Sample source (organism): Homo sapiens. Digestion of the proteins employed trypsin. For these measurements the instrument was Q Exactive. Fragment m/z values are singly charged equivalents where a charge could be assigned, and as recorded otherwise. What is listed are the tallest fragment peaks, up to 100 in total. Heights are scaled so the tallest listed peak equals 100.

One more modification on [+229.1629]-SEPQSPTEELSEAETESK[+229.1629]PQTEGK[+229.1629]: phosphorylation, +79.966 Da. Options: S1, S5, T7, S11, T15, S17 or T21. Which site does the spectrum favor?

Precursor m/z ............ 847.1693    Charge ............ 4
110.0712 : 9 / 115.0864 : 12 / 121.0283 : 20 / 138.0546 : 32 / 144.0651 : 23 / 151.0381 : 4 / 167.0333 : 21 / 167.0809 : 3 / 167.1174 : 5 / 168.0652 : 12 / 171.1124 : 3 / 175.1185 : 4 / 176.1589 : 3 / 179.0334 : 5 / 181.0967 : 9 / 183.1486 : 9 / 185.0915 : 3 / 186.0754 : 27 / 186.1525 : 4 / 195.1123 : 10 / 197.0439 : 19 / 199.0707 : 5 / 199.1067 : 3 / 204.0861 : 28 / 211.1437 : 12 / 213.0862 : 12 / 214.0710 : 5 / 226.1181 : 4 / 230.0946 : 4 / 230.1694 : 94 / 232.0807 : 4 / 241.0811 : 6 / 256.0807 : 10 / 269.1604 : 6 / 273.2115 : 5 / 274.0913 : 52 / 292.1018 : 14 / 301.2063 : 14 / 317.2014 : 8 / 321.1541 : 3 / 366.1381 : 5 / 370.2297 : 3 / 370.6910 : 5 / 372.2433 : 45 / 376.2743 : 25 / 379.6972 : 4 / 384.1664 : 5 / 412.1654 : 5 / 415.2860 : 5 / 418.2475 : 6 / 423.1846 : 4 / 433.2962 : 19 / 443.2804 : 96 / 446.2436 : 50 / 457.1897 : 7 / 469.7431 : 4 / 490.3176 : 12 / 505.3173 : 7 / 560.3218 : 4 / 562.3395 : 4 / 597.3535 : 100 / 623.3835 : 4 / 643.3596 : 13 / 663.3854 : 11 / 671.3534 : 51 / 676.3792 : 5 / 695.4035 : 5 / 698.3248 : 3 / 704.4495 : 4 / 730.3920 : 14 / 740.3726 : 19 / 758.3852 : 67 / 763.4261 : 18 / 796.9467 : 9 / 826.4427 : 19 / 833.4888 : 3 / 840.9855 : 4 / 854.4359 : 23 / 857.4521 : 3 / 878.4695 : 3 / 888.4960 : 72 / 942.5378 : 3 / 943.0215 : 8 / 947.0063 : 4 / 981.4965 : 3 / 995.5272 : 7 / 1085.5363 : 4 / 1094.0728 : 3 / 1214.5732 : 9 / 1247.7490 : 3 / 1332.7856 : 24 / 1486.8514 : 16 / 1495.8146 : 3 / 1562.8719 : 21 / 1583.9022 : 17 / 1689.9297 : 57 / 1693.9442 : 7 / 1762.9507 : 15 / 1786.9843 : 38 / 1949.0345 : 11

Localized to S11: [+229.1629]-SEPQSPTEELS[+79.9663]EAETESK[+229.1629]PQTEGK[+229.1629]. S11 accounts for b(8)+ at 1085.5363 and b(9)+ at 1214.5732, which T7 cannot do. Localization to S11 is in line with y(10)+ at 1562.8719 and y(12)+ at 1762.9507; localization to T15 is not. When tested against b(5)+ at 758.3852, b(8)+ at 1085.5363 and b(9)+ at 1214.5732, the placement at S11 holds and the placement at S5 does not.

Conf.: fairly high, 95%
Peaks accounted for:
230.17,cleaved tag
317.20,b(1)+
376.27,y(1)+
415.29,y(2)-H2O+
418.25,a(2)+
433.30,y(2)+
446.24,b(2)+
457.19,PTEE internal
562.34,y(3)+
623.38,y(7)++
643.36,a(4)+
663.39,y(4)+
671.35,b(4)+
730.39,a(5)+
740.37,b(5)-H2O+
758.39,b(5)+
888.50,y(6)+
1085.54,b(8)+
1214.57,b(9)+
1332.79,y(8)+
1562.87,y(10)+
1762.95,y(12)+